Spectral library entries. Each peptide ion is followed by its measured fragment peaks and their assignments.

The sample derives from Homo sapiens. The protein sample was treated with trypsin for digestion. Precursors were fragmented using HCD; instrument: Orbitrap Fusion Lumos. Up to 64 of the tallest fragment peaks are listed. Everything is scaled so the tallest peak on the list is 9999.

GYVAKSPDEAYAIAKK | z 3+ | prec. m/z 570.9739
147.113,966[y1] 171.113,593[int(VA)] 173.092,452 175.119,733
178.240,1068 178.245,569 193.097,9999[a2] 200.139,2467[int(AK)]
221.092,3708[b2] 230.113,581 235.108,463[int(AY)] 235.144,450
275.208,732[y2] 287.171,640[int(AKS)] 299.208,537[int(VAK)] 320.160,1775[b3]
332.193,430 346.245,1310[y3] 347.218,1108[y6++] 382.737,446[y7++]
386.240,1097[int(VAKS)] 398.950,432 416.960,531 456.992,1183
459.329,1969[y4] 497.612,1299[y14+++] 522.636,478 530.366,3410[y5]
539.293,639 548.820,471 549.319,1052 549.790,1166
549.940,644 553.297,960[y10++] 562.326,565 596.814,1970[y11++]
606.324,628[b6] 628.293,1161 632.343,460 654.302,837
660.861,2278[y12++] 687.374,602[y13-H2O++] 693.429,3401[y6] 696.379,5551[y13++]
699.330,611 727.361,508 736.908,878[y14-H2O++] 745.914,5937[y14++]
746.309,573 747.369,610 757.456,458 764.466,1346[y7]
767.385,1507 798.399,463 818.403,515[b8] 838.423,942
866.436,793 893.508,795[y8] 947.445,1583[b9] 1018.482,2517[b10]
1046.516,497 1105.587,4570[y10] 1174.608,634[y11-H2O] 1192.618,3364[y11]
Confidence: 99%

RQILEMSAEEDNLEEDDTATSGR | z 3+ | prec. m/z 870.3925
171.076,1407 175.118,1322[y1] 178.244,1795 201.086,767[int(AE)]
232.140,1103[y2] 241.081,621 270.108,602 288.202,1579
299.134,589 319.172,1823[y3] 329.169,572 398.250,1049[b3]
420.220,2661[y4] 491.257,2009[y5] 511.335,2185[b4] 592.304,2494[y6]
640.377,3772[b5] 657.330,1345 707.331,2608[y7] 708.352,1077
708.604,2818 708.823,589[b12++] 708.855,1573 714.603,1331
765.366,2513[b13++] 771.417,3601[b6] 776.376,974 795.384,1740
822.358,4391[y8] 840.439,900[b7-H2O] 858.449,2510[b7] 861.457,677
865.050,641 868.426,1611 901.492,730[a8] 929.486,3989[b8]
933.390,1259[y9-H2O] 938.132,1234 944.135,5422 951.400,6803[y9]
958.137,963 986.480,628 998.153,1168 998.487,2843
1012.155,914 1012.490,1892 1030.533,574[a9] 1035.472,603
1046.168,933 1052.171,3310 1058.528,4027[b9] 1062.432,2169[y10-H2O]
1080.442,9999[y10] 1152.567,833 1167.573,814 1187.571,1959[b10]
1193.527,2078[y11] 1302.598,2883[b11] 1307.569,744[y12] 1399.616,622[b12-NH3]
1416.641,2786[b12] 1422.597,843[y13] 1529.723,666[b13] 1551.636,620[y14]
Confidence: 99%

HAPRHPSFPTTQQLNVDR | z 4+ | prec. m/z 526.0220
175.119,2534[y1] 178.243,1468 181.108,1272[a2] 209.103,5107[b2]
230.113,719[int(TQ)] 240.098,761 290.146,1301[y2] 361.526,729
363.698,878[y6-H2O++] 370.857,802 389.214,2016[y3] 392.204,848[b7++]
398.537,2229 404.542,753 419.214,502 427.727,710[y7-H2O++]
441.223,868 447.226,576[int(FPTT)] 447.561,604 451.740,637
453.737,962 454.239,7738 456.732,1427[b8-H2O++] 465.738,4814[b8++]
478.567,547 486.230,876[y4-NH3] 503.257,9999[y4] 508.221,709
508.503,614 508.754,719 512.760,511 513.010,909
513.261,677 514.225,779 514.264,749[b9++] 542.776,674
555.782,3713[b10-H2O++] 564.788,3501[b10++] 593.299,569 597.301,1280
599.315,1343[b5] 606.306,3554[b11-H2O++] 615.312,1885[b11++] 616.340,7773[y5]
623.825,763 670.335,1197[b12-H2O++] 679.340,2270[b12++] 679.842,2320[b12++ 13C]
683.816,523 688.355,508 727.372,1953[y6-NH3] 734.859,567[b13-NH3++]
743.369,2446[b13++] 743.871,2617[b13++ 13C] 744.398,5703[y6] 809.414,845
810.416,2893 838.405,843 855.430,964[y7-NH3] 872.457,869[y7]
902.464,1150 930.467,1601[b8] 1003.508,819 1149.577,547
Confidence: 99%

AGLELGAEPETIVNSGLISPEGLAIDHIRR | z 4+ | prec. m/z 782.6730
159.091,2300 175.119,1457[y1] 178.239,2376 178.244,3530
187.144,853[int(TI-CO)] 189.087,962 201.123,1118[int(IS)] 215.139,924[int(TI)]
227.102,856[int(EP)] 231.170,1211 232.140,1214 242.149,1213[b3]
244.165,1194 371.192,1788[b4] 484.276,848[b5] 543.611,1193
581.362,2827[y4] 594.302,1728 612.334,1052[b7] 636.308,1048
638.858,2152[y11++] 682.375,5663[y12++] 692.851,1225 702.378,981
723.361,947[b8-H2O] 738.916,7646[y13++] 741.376,2959[b8] 750.365,1042
762.738,871 768.042,1148 776.737,1276 795.458,2003[y14++]
796.439,878[y22+++] 823.969,6425[y15++] 867.485,5703[y16++] 891.483,900
901.507,1196 909.116,1709 914.432,918 915.501,1460[y17-H2O++]
924.506,9999[y17++] 925.950,828 926.451,1279 943.465,956
965.528,1099[y18-NH3++] 971.141,825 974.040,4277[y18++] 1045.004,2154
1050.508,1365[b11-H2O] 1058.043,1001 1068.519,2098[b11] 1079.526,1288
1081.104,898[y20++] 1101.565,855 1118.560,853 1163.591,852[b12-H2O]
1181.602,1333[b12] 1186.593,1161 1187.594,1391 1188.568,922
1192.609,1627 1194.151,841[y22++] 1333.662,1266 1334.663,2724
Confidence: 99%